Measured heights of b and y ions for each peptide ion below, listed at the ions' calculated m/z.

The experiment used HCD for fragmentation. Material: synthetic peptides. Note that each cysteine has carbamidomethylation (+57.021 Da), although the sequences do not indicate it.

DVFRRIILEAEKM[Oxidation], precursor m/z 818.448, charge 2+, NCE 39
166.053	225 (y1)
215.103	87 (b2)
294.148	178 (y2)
362.171	49 (b3)
394.232	96 (b6(2+))
450.774	81 (b7(2+))
494.228	45 (y4)
507.316	123 (b8(2+))
518.272	81 (b4)
571.838	543 (b9(2+))
607.356	141 (b10(2+))
671.878	413 (b11(2+))
735.925	999 (b12(2+))
760.935	48 (y12(2+))
1342.748	47 (b11)

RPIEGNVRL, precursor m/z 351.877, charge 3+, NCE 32
132.102	182 (y1)
254.161	999 (b2)
288.203	256 (y2)
367.245	851 (b3)
387.271	302 (y3)
496.288	135 (b4)
501.314	179 (y4)
553.309	90 (b5)
558.336	583 (y5)
667.352	40 (b6)
687.378	114 (y6)

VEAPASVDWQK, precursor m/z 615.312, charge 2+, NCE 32
147.113	52 (y1)
229.118	999 (b2)
275.171	54 (y2)
300.155	190 (b3)
397.208	10 (b4)
417.211	2 (y7(2+))
461.251	184 (y3)
465.738	800 (y8(2+))
468.245	4 (b5)
501.256	147 (y9(2+))
555.277	2 (b6)
576.278	165 (y4)
675.346	95 (y5)
762.378	355 (y6)
833.415	349 (y7)
930.468	772 (y8)
1001.505	351 (y9)
1130.548	45 (y10)

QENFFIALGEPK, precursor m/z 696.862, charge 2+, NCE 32
147.113	65 (y1)
244.166	999 (y2)
258.108	179 (b2)
372.151	90 (b3)
373.208	36 (y3)
430.230	284 (y4)
519.220	31 (b4)
543.314	245 (y5)
614.351	592 (y6)
666.288	22 (b5)
727.435	448 (y7)
779.372	12 (b6)
850.409	7 (b7)
874.503	460 (y8)
1021.572	145 (y9)
1135.615	234 (y10)
1264.657	41 (y11)

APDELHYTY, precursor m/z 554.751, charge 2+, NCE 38
169.097	334 (b2)
182.081	999 (y1)
283.129	882 (y2)
284.124	187 (b3)
332.158	83 (b6(2+))
413.167	155 (b4)
446.192	66 (y3)
519.232	275 (y8(2+))
526.251	134 (b5)
583.251	385 (y4)
663.310	426 (b6)
696.335	109 (y5)
825.378	80 (y6)
826.373	119 (b7)
940.405	427 (y7)
1037.457	91 (y8)

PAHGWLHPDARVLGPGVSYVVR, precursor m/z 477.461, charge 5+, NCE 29
169.097	74 (b2)
175.119	164 (y1)
187.132	27 (y3(2+))
268.663	51 (y4(2+))
274.187	401 (y2)
306.156	42 (b3)
312.179	85 (y5(2+))
373.256	866 (y3)
400.204	143 (b7(2+))
484.262	37 (b13(3+))
503.269	179 (b14(3+))
506.243	19 (b9(2+))
528.967	56 (y15(3+))
535.620	38 (b15(3+))
536.319	530 (y4)
554.627	999 (b16(3+))
587.650	271 (b17(3+))
616.660	238 (b18(3+))
623.351	552 (y5)
651.388	36 (y12(2+))
662.341	109 (b6)
725.889	27 (b13(2+))
744.420	36 (y14(2+))
754.399	59 (b14(2+))
799.400	85 (b7)
831.437	273 (b16(2+))
880.971	40 (b17(2+))
924.487	27 (b18(2+))

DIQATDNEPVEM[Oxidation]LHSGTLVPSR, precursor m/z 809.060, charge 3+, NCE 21
229.118	214 (b2)
357.177	493 (b3)
359.204	130 (y3)
428.214	302 (b4)
529.262	195 (b5)
607.322	64 (y11(2+))
644.289	99 (b6)
769.903	746 (y14(2+))
834.425	184 (y15(2+))
887.374	89 (b8)
891.446	367 (y16(2+))
948.960	655 (y17(2+))
999.483	999 (y18(2+))
1035.002	852 (y19(2+))
1083.495	94 (b10)
1099.031	146 (y20(2+))

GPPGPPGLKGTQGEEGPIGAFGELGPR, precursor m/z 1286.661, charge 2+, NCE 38
155.081	999 (b2)
175.119	102 (y1)
252.134	396 (b3)
272.172	106 (y2)
309.156	494 (b4)
329.193	202 (y3)
406.208	333 (b5)
442.277	433 (y4)
503.261	82 (b6)
560.283	118 (b7)
571.320	44 (y5)
628.341	224 (y6)
673.367	166 (b8)
775.410	147 (y7)
801.462	107 (b9)
846.447	117 (y8)
903.468	340 (y9)
950.482	55 (y19(2+))
959.531	34 (b11)
1084.061	72 (y22(2+))
1113.605	196 (y11)
1132.587	302 (y23(2+))
1161.098	33 (y24(2+))
1170.627	589 (y12)
1209.624	95 (y25(2+))
1258.151	100 (y26(2+))
1299.669	246 (y13)
1402.696	40 (b15)
1428.712	66 (y14)
1485.733	302 (y15)
1613.792	116 (y16)
1714.839	74 (y17)
1771.861	301 (y18)
1899.956	102 (y19)

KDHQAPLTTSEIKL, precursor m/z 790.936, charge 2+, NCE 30
132.102	7 (y1)
244.129	31 (b2)
260.197	353 (y2)
373.281	86 (y3)
381.188	78 (b3)
446.238	14 (b8(2+))
496.762	26 (b9(2+))
502.324	16 (y4)
509.247	92 (b4)
540.278	32 (b10(2+))
580.284	233 (b5)
589.356	28 (y5)
604.799	197 (b11(2+))
661.341	113 (b12(2+))
669.375	178 (y12(2+))
677.337	10 (b6)
690.403	35 (y6)
725.388	94 (b13(2+))
726.888	49 (y13(2+))
790.421	234 (b7)
791.451	999 (y7)
891.468	44 (b8)
904.535	8 (y8)
992.516	32 (b9)
1001.588	190 (y9)
1072.625	123 (y10)
1079.548	27 (b10)
1200.683	36 (y11)
1208.591	162 (b11)
1321.675	159 (b12)
1337.742	12 (y12)

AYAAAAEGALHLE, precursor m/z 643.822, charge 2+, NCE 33
148.060	458 (y1)
235.108	999 (b2)
306.145	862 (b3)
377.182	229 (b4)
398.203	517 (y3)
420.217	94 (y8(2+))
448.219	150 (b5)
511.287	119 (y4)
582.325	65 (y5)
639.346	371 (y6)
768.389	246 (y7)
839.426	460 (y8)
910.463	387 (y9)
981.500	244 (y10)
1052.537	258 (y11)

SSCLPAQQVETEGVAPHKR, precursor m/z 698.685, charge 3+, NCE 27
175.071	22 (b2)
175.119	15 (y1)
335.102	129 (b3)
382.730	5 (y7(2+))
448.186	37 (b4)
537.326	32 (y4)
608.363	21 (y5)
611.831	7 (y11(2+))
675.860	13 (y12(2+))
739.889	23 (y13(2+))
764.453	15 (y7)
775.408	31 (y14(2+))
823.934	999 (y15(2+))
880.476	124 (y16(2+))
893.495	8 (y8)
960.491	50 (y17(2+))
994.543	16 (y9)
1004.007	5 (y18(2+))
1123.585	17 (y10)
1222.654	10 (y11)
1350.712	6 (y12)

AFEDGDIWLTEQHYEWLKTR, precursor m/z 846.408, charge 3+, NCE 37
175.119	438 (y1)
219.113	880 (b2)
276.167	366 (y2)
404.262	264 (y3)
517.346	211 (y4)
566.799	267 (y8(2+))
703.425	499 (y5)
745.873	443 (y11(2+))
802.415	736 (y12(2+))
832.468	523 (y6)
895.455	353 (y13(2+))
995.531	919 (y7)
1132.590	999 (y8)
1260.648	457 (y9)
1389.691	368 (y10)
1490.739	763 (y11)
1603.823	287 (y12)